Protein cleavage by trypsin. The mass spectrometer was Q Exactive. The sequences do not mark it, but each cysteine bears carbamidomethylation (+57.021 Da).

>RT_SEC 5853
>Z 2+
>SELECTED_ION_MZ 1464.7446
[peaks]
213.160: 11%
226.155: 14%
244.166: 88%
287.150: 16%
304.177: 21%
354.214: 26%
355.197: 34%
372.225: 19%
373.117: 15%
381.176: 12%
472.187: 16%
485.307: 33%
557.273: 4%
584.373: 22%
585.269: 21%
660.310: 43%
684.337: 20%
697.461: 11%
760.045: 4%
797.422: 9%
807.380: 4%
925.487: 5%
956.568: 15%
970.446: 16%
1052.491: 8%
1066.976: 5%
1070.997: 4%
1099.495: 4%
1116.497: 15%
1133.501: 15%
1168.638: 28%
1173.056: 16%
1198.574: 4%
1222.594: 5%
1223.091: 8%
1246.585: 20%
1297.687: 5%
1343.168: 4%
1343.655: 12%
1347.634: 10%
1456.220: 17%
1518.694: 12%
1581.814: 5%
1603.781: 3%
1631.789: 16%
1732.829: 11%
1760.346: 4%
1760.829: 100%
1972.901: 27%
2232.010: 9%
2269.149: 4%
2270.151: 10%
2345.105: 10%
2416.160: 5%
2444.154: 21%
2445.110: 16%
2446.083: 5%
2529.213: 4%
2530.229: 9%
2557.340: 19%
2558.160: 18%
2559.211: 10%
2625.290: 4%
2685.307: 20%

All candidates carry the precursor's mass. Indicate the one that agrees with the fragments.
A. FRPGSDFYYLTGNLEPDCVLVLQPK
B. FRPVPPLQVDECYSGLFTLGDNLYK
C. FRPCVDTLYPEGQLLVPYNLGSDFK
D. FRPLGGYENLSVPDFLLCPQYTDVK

Best fit: A
Count of matched b and y ions: 31 for A, 2 for B, 3 for C and 2 for D.

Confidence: very likely
Fragment matches: 244.166 y2; 372.225 y3; 485.307 y4; 584.373 y5; 697.461 y6; 956.568 y8; 1168.638 y10; 1297.687 y11; 1581.814 y14; 2269.149 y19; 2625.290 y23; 304.177 b2; 660.310 b6; 807.380 b7; 970.446 b8; 1133.501 b9; 1246.585 b10; 1347.634 b11; 1518.694 b13; 1631.789 b14; 1760.829 b15; 1972.901 b17; 1066.976 b18++; 2232.010 b19; 1116.497 b19++; 2345.105 b20; 1173.056 b20++; 2444.154 b21; 1222.594 b21++; 2685.307 b23; 1343.168 b23++; 226.155 y2-H2O; 354.214 y3-H2O; 355.197 y3-NH3; 287.150 b2-NH3; 1603.781 a14; 1732.829 a15; 2416.160 a21; 1456.220 p-NH3++; 213.160 VL internal; 373.117 PDC internal; 472.187 PDCV internal; 585.269 PDCVL internal; 684.337 PDCVLV internal; 1223.091 b21++ isotope; 2270.151 y19 isotope